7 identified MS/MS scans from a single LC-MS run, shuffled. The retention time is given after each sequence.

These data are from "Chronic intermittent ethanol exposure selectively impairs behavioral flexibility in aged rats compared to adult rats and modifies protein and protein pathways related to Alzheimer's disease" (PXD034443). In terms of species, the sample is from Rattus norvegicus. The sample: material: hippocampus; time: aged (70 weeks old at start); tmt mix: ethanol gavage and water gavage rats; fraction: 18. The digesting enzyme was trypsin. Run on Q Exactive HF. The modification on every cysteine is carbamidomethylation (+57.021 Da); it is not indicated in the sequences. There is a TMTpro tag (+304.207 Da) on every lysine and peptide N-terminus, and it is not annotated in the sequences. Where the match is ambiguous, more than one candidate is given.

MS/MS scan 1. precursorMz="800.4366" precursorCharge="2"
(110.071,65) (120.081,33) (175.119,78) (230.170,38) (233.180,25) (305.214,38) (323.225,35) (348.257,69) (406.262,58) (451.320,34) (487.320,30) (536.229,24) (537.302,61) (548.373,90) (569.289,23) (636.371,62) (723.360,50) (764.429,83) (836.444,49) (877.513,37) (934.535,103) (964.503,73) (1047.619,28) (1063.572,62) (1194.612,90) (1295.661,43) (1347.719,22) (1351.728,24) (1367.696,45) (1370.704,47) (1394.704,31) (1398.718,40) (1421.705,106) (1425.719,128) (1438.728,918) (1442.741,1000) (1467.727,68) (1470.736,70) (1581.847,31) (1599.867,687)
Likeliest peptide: TMVQLGICAFR
Reliability: almost certain, 99%
Assigned peaks: F immonium 120.081, y1 175.119, intact tag 305.214, b1 406.262, y4-NH3 536.229, b2 537.302, b3 636.371, y6 723.360, b4 764.429, y7 836.444, b5 877.513, b6 934.535, y8 964.503, b7 1047.619, y9 1063.572, y10 1194.612, p 1599.867
Retention time: 79.6 min

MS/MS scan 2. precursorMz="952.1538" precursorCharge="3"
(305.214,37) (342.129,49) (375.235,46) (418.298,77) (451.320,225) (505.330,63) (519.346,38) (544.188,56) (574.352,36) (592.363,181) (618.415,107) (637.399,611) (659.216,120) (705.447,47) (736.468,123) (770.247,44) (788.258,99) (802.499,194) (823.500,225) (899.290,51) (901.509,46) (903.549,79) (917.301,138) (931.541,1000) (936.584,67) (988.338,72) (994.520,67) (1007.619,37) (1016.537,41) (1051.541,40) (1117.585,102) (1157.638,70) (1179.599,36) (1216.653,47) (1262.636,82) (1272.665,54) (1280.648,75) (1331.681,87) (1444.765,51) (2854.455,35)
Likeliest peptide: LSSPLEPEDSDDEEALSVWK
Reliability: almost certain, 99%
Assigned peaks: intact tag 305.214, PED internal 342.129, b1 418.298, y1 451.320, b2 505.330, PEDSD internal 544.188, b3-H2O 574.352, b3 592.363, y2 637.399, PEDSDD internal 659.216, y3 736.468, b5 802.499, y4 823.500, a6 903.549, b6 931.541, y5 936.584, y6 1007.619, b8 1157.638, b9 1272.665, p 2854.455
Retention time: 90.7 min

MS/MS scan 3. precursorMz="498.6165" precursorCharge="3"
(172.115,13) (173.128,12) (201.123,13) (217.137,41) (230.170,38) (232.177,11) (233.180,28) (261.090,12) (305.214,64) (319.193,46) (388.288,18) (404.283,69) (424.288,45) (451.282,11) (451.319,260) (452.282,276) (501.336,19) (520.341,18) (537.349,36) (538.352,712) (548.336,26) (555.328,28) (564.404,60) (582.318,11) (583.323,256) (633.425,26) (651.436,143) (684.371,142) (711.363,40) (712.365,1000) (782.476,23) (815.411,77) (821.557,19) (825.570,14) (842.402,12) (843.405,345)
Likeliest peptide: FMEMLSK
Reliability: almost certain, 99%
Assigned peaks: LS-CO internal 173.128, LS internal 201.123, ME internal 261.090, intact tag 305.214, a1 424.288, y1 451.319, b1 452.282, y2-H2O 520.341, y2 538.352, a2 555.328, b2 583.323, y3-H2O 633.425, y3 651.436, a3 684.371, b3 712.365, y4 782.476, a4 815.411, b4 843.405
Retention time: 80.2 min

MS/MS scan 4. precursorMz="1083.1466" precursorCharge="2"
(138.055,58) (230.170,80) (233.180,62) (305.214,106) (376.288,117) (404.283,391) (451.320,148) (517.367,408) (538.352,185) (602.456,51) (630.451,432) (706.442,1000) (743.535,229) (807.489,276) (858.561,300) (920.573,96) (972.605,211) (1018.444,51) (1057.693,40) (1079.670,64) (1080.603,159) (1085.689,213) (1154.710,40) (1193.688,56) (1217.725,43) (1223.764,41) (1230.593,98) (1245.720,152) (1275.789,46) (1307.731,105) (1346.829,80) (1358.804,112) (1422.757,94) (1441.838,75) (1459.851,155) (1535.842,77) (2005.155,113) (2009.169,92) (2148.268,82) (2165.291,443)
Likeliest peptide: VLIIDNLCLTPASK
Reliability: almost certain, 99%
Assigned peaks: intact tag 305.214, a1 376.288, b1 404.283, y1 451.320, b2 517.367, y2 538.352, a3 602.456, b3 630.451, y4 706.442, b4 743.535, y5 807.489, b5 858.561, y6 920.573, b6 972.605, a7 1057.693, y7 1080.603, b7 1085.689, y8 1193.688, a8 1217.725, b8 1245.720, y9 1307.731, b9 1358.804, y10 1422.757, b10-H2O 1441.838, b10 1459.851, y11 1535.842, p 2165.291
Retention time: 92.9 min

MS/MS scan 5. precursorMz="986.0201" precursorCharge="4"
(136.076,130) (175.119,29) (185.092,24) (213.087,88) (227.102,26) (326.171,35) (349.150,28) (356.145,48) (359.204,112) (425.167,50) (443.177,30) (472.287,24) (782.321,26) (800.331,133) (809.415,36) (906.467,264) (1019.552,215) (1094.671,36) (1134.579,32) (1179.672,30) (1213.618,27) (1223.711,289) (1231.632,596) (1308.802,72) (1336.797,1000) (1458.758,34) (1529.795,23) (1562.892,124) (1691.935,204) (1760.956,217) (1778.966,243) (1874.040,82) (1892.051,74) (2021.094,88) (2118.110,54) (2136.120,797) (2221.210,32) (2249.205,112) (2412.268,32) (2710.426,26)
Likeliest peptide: VEKEEIPEESIEDIYANIPDLPSSYIPSR
Reliability: almost certain, 99%
Assigned peaks: Y immonium 136.076, y1 175.119, PS internal 185.092, PD internal 213.087, PE internal 227.102, IPD internal 326.171, YAN internal 349.150, PEE internal 356.145, y3 359.204, PEES internal 443.177, y4 472.287, y7 809.415, y8 906.467, y9 1019.552, b4 1094.671, y10 1134.579, y11-H2O 1213.618, b5 1223.711, y11 1231.632, a6 1308.802, b6 1336.797, y13 1458.758, y14 1529.795, b8 1562.892, b9 1691.935, b10-H2O 1760.956, b10 1778.966, b11-H2O 1874.040, b11 1892.051, b12 2021.094, b13-H2O 2118.110, b13 2136.120, a14 2221.210, b14 2249.205, b15 2412.268, b18 2710.426
Retention time: 94.1 min

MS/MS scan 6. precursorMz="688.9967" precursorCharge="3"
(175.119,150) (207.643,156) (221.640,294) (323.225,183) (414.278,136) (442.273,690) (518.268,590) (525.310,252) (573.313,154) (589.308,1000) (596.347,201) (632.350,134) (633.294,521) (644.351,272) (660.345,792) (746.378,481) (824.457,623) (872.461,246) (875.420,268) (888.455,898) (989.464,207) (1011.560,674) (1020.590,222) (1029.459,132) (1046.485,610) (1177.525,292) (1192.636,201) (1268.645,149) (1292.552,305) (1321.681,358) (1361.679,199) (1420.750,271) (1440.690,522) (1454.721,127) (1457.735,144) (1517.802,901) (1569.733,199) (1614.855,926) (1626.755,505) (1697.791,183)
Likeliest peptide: HM[+15.9949]ALDMGNEIDTQNR
Reliability: almost certain, 99%
Assigned peaks: y1 175.119, b1++ 221.640, a1 414.278, b1 442.273, y4 518.268, b2-CH4SO 525.310, b2 589.308, b3-CH4SO 596.347, a3 632.350, y5 633.294, b3 660.345, y6 746.378, b5-CH4SO 824.457, y7 875.420, b5 888.455, y8 989.464, y9-NH3 1029.459, y9 1046.485, y10 1177.525, y11 1292.552
Retention time: 39.6 min

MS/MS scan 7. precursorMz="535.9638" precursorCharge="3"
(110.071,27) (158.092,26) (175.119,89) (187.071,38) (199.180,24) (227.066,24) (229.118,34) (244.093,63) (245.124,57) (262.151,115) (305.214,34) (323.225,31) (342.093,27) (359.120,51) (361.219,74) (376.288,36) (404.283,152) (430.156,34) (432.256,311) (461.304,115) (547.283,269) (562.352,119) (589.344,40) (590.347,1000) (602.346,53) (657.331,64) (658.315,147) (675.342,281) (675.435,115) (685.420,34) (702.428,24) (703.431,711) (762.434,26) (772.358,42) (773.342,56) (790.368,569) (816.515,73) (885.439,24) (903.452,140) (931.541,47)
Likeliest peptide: VGELLDQDAVSR
Reliability: almost certain, 99%
Assigned peaks: y1-NH3 158.092, y1 175.119, GE internal 187.071, LD internal 229.118, DQ internal 244.093, y2-NH3 245.124, y2 262.151, intact tag 305.214, DQD internal 359.120, y3 361.219, a1 376.288, b1 404.283, DQDA internal 430.156, y4 432.256, b2 461.304, y5 547.283, a3 562.352, b3 590.347, y6-H2O 657.331, y6-NH3 658.315, y6 675.342, a4 675.435, b4-H2O 685.420, b4 703.431, y7-H2O 772.358, y7-NH3 773.342, y7 790.368, b5 816.515, y8-H2O 885.439, y8 903.452, b6 931.541
Retention time: 66.1 min